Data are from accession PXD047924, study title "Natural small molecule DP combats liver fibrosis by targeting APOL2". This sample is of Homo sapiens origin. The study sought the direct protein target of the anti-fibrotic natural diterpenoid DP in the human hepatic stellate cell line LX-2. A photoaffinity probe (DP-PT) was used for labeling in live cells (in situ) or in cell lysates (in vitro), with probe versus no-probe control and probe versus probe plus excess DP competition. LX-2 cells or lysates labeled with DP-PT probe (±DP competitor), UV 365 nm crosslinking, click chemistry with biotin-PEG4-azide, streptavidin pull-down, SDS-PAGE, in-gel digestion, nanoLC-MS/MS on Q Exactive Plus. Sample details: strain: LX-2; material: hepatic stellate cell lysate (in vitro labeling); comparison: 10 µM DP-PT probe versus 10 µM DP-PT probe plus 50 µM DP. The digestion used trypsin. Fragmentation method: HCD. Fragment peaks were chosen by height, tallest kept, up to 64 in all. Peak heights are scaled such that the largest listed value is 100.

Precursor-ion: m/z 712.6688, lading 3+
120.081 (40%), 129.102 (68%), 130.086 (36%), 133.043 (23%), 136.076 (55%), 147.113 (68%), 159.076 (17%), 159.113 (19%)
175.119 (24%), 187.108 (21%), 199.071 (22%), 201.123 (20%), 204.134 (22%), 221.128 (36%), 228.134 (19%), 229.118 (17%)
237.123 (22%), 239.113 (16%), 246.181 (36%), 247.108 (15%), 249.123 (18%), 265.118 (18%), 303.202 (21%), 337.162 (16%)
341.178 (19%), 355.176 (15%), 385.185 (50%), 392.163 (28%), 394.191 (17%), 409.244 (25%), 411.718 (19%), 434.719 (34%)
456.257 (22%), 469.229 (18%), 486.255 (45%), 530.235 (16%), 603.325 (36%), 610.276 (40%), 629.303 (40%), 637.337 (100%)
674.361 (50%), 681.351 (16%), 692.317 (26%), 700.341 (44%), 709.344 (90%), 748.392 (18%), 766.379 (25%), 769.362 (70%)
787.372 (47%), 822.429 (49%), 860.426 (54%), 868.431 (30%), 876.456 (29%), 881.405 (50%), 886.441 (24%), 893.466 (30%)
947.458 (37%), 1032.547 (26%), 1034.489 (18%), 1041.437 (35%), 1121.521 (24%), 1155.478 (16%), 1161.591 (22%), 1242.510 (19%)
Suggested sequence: HTFSGVASVESSSGEAFH(+15.99)VGK [90%]
Theoretical neutral mass: 2134.9920 Da | Explained intensity: 51% | Bonds covered: 16 of 20 | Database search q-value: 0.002 | Protein match: Alpha-2-HS-glycoprotein (AHSG, P12763)
Explained peaks:
  120.081 Imm-F
  129.102 y1-H2O
  130.086 y1-NH3
  147.113 y1
  159.076 internal AS
  187.108 y2-NH3
  201.123 internal VE-CO
  204.134 y2
  221.128 internal TF-CO
  228.134 internal GVA
  229.118 internal VE
  239.113 b2
  249.123 internal TF
  303.202 y3
  385.185 b8-H2O²⁺
  394.191 b8²⁺
  434.719 b9-H2O²⁺
  456.257 y4
  530.235 b5
  603.325 y5
  629.303 b6
  674.361 y6
  700.341 b7
  769.362 b8-H2O
  787.372 b8
  860.426 y8
  868.431 b9-H2O
  886.441 b9
  947.458 y9
  1034.489 y10
  1121.521 y11